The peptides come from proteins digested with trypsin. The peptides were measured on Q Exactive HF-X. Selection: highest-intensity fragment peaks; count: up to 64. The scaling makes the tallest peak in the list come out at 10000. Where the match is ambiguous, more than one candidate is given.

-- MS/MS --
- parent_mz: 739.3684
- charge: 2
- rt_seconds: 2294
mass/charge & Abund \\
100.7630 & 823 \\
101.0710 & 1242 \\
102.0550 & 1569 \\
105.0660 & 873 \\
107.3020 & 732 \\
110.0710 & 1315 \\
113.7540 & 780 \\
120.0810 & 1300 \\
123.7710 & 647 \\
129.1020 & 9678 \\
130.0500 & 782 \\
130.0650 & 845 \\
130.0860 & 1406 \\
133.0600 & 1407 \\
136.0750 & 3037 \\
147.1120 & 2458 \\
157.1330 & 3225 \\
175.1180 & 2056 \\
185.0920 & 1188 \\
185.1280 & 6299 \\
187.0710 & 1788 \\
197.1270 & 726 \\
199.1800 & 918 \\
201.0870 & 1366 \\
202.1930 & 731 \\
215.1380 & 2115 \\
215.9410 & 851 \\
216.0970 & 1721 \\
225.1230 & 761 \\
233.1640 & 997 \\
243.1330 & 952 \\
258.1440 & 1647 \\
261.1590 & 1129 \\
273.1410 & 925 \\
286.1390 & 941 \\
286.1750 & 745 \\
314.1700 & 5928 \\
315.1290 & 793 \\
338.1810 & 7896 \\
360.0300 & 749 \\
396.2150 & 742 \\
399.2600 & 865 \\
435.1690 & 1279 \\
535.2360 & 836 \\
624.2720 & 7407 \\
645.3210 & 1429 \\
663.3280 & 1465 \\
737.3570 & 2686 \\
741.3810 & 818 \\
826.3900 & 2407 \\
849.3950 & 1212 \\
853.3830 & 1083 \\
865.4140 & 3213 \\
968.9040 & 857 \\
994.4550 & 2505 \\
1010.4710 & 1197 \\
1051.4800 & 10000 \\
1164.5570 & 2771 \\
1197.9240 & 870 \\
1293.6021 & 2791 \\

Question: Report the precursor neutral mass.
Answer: Taking the proton mass 1.00728 off the m/z and then multiplying by 2 gives 1476.722 Da.

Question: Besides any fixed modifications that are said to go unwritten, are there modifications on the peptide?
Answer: Negative.

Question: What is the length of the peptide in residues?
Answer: It contains 13 residues.

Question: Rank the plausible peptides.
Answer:
1. IAELGEQIGNDYR: very strong, 99%

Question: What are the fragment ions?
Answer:
1051.4800 → y9
338.1810 → y2
624.2720 → y5
185.1280 → b2
314.1700 → b3
157.1330 → a2
865.4140 → y7
136.0750 → immonium Y
1293.6021 → y11
1164.5570 → y10
737.3570 → y6
994.4550 → y8
215.1380 → EL-CO internal
175.1180 → y1
187.0710 → GE internal
102.0550 → immonium E
201.0870 → AE internal
101.0710 → immonium Q
243.1330 → EL internal
741.3810 → b7
315.1290 → GEQ internal
225.1230 → EL-H2O internal
286.1750 → a3

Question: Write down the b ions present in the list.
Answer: b2, b3 and b7.

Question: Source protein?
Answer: Hypoxanthine-guanine phosphoribosyltransferase (hpt, P9WHQ9, Mycobacterium tuberculosis), residues 37 to 49.